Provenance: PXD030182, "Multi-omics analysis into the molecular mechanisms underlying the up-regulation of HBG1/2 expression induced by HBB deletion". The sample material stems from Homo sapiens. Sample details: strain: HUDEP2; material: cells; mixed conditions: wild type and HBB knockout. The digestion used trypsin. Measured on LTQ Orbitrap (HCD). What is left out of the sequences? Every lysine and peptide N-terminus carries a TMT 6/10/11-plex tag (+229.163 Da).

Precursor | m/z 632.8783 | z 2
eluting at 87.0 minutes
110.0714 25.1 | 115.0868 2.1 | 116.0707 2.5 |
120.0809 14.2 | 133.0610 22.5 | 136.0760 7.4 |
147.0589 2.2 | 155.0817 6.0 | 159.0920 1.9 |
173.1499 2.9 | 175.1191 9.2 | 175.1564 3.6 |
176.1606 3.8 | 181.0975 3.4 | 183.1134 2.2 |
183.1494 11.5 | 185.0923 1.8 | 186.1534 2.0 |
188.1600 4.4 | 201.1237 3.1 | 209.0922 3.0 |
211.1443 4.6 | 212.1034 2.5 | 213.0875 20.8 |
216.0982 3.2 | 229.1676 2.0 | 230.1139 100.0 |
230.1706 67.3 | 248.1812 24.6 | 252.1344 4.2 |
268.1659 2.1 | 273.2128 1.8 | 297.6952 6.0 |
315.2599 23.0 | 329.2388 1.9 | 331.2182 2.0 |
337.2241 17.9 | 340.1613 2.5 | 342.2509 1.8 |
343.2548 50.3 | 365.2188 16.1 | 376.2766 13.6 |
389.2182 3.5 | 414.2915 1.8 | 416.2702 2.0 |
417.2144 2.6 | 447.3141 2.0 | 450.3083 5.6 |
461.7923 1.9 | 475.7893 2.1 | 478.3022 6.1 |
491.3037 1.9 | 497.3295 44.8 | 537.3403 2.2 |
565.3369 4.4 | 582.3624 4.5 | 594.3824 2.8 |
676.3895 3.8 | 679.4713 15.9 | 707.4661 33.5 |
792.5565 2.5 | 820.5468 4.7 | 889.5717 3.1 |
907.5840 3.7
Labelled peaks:
m/z 133.06: y1
m/z 155.08: internal PG
m/z 183.11: internal IS-H2O
m/z 183.15: internal PI-CO
m/z 201.12: internal IS
m/z 211.14: internal PI
m/z 212.10: y2-H2O
m/z 213.09: y2-NH3
m/z 216.10: internal SQ
m/z 230.11: y2
m/z 230.17: cleaved tag
m/z 252.13: internal PGP
m/z 268.17: internal GPI
m/z 315.26: a1
m/z 340.16: y3-H2O
m/z 343.25: b1
m/z 365.22: internal PGPI
m/z 478.30: internal PGPII
m/z 497.33: b3
m/z 565.34: internal PGPIIS
m/z 594.38: b4
m/z 679.47: a5
m/z 707.47: b5
m/z 792.56: a6
m/z 820.55: b6
m/z 889.57: b7-H2O
m/z 907.58: b7
Assignment: IPGPIISQPN, probability 0.99
PTMs: only the fixed ones
Mass error: +2.4 ppm
Intensity explained: 70%
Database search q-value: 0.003
Precursor neutral mass: 1263.742 Da
Cleavage: one end was not made by the enzyme
Stretches of unproven order: P2-G3